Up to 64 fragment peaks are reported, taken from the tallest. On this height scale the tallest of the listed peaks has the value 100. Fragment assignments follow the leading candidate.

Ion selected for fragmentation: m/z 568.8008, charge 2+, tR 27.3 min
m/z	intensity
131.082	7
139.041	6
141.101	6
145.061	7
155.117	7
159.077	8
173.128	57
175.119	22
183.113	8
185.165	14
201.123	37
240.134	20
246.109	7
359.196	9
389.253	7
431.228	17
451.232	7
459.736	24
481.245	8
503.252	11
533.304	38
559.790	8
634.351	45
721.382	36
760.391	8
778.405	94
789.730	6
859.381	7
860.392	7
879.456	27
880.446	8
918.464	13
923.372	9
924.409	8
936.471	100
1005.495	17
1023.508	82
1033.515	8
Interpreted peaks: y1 (175.119); y3 (389.253); y5 (533.304); y6 (634.351); y7 (721.382); y8 (778.405); y9 (879.456); y10 (936.471); y11 (1023.508); b2 (201.123); b4 (359.196); b6 (503.252); y8-H2O (760.391); y9-H2O++ (431.228); y10-H2O (918.464); y10-H2O++ (459.736); y11-H2O (1005.495); b2-H2O (183.113); b3-H2O (240.134); a2 (173.128); precursor-H2O++ (559.790); internal GT-CO (131.082); internal SG (145.061); internal GT (159.077); internal SGT (246.109)
Leading candidate: LSGTGSTGSTIR
Match probability: 0.75
Next best: ISGTGSTGSTIR - 0.20
These differ only by I and L, which have the same mass.

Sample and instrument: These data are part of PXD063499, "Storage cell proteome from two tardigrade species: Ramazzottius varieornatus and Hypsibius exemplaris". Species listed for the study: Ramazzottius varieornatus and Hypsibius exemplaris. Sample details: material: storage cells; treatment: starved 48 h. enzyme=trypsin. Mass spectrometer: Orbitrap Exploris 480. Fragmentation method: HCD.